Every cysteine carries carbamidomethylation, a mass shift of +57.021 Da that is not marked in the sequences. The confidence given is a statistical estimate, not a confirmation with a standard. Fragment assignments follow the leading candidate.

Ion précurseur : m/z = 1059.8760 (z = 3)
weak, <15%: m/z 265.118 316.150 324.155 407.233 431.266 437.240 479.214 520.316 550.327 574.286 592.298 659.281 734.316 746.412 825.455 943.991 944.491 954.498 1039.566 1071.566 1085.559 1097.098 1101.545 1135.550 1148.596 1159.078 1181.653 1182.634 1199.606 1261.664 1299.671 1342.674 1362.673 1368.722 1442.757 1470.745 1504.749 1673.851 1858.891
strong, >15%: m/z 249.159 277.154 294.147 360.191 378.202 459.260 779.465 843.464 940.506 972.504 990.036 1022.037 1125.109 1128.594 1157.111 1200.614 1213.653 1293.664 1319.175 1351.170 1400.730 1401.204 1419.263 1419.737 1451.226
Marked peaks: 294.147 = y2 +M[Oxidation]K, 407.233 = y3 +L, 520.316 = y4 +L, 746.412 = y6 +PE, 843.464 = y7 +P, 1085.559 = y9 +NQ, 1199.606 = y10 +N, 1362.673 = y11 +Y, 1673.851 = y14 +PTI, 943.991 = y16²⁺ +GR, 972.504 = y17²⁺ +G, 1022.037 = y18²⁺ +V, 1071.566 = y19²⁺ +V, 1128.594 = y20²⁺ +N, 1157.111 = y21²⁺ +G, 1213.653 = y22²⁺ +L, 1293.664 = y23²⁺ +C, 1351.170 = y24²⁺ +D, 1451.226 = y26²⁺ +TV, 277.154 = b2 +IY, 378.202 = b3 +T, 592.298 = b5 +VD, 1135.550 = b10, 1504.749 = b14, 779.465 = y7-CH4SO, 825.455 = y7-H2O, 954.498 = y8-NH3, 940.506 = y17-CH4SO²⁺, 990.036 = y18-CH4SO²⁺, 1039.566 = y19-CH4SO²⁺, 1125.109 = y21-CH4SO²⁺, 1148.596 = y21-NH3²⁺, 1181.653 = y22-CH4SO²⁺, 1261.664 = y23-CH4SO²⁺, 1319.175 = y24-CH4SO²⁺, 1342.674 = y24-NH3²⁺, 360.191 = b3-H2O, 459.260 = b4-H2O, 574.286 = b5-H2O, 734.316 = b6-H2O, 1159.078 = b21-H2O²⁺, 249.159 = a2, 265.118 = int. YT, 316.150 = int. TVD, 324.155 = int. PPE, 437.240 = int. PPEL, 479.214 = int. YTVD, 550.327 = int. PPELL, 944.491 = y16²⁺ isotope
Proposed peptide: IYTVDCLGNVVGGRPTIYNNQPPELLM[Oxidation]K - almost certain
Molecular formula: C140H225N37O43S2 | Error: +2.0 ppm | Explained intensity: 84% | Bonds covered: 20 of 27 | From protein: Bleomycin hydrolase (100117484, A0A7M7H9Q7) | Location: 286-313 | Species: Nasonia vitripennis

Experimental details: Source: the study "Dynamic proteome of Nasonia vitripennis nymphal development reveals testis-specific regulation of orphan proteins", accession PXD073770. Organism: Nasonia vitripennis. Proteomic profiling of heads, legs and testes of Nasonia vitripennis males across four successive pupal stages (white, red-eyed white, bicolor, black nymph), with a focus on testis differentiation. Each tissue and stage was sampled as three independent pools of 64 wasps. Digestion of the proteins employed trypsin. Instrument of acquisition: Q Exactive HF.